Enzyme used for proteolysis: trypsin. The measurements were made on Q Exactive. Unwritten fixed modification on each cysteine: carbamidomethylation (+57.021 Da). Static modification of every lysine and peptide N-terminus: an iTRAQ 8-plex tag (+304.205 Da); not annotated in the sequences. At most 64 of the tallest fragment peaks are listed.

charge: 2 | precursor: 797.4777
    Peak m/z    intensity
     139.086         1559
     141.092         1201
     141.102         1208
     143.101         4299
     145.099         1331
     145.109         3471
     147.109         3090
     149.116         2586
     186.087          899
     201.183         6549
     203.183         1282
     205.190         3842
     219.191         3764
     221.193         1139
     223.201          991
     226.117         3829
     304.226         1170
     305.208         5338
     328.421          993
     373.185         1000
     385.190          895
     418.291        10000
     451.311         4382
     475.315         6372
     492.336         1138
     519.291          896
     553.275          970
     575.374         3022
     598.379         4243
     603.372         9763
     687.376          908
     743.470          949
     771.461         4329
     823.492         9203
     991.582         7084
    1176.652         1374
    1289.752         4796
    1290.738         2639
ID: IGQPAPQFK, very strong, 98%
Elemental formula: C60[13C]14H120N18[15N]2O18
Calculated monoisotopic mass: 1592.9500 Da
Precursor error: -5.7 ppm
Explained intensity: 59%
Cleavages seen: 6 of 8
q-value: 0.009
Protein's organism: Ctenopharyngodon idella
Neutral mass: 1592.941 Da
Labelled peaks: int GQ at 186.087, int QP at 226.117, tag ion at 305.208, int PQF at 373.185, b1 at 418.291, y1 at 451.311, b2 at 475.315, a3 at 575.374, y2 at 598.379, b3 at 603.372, a5 at 743.470, b5 at 771.461, y4 at 823.492, y6 at 991.582, y8 at 1176.652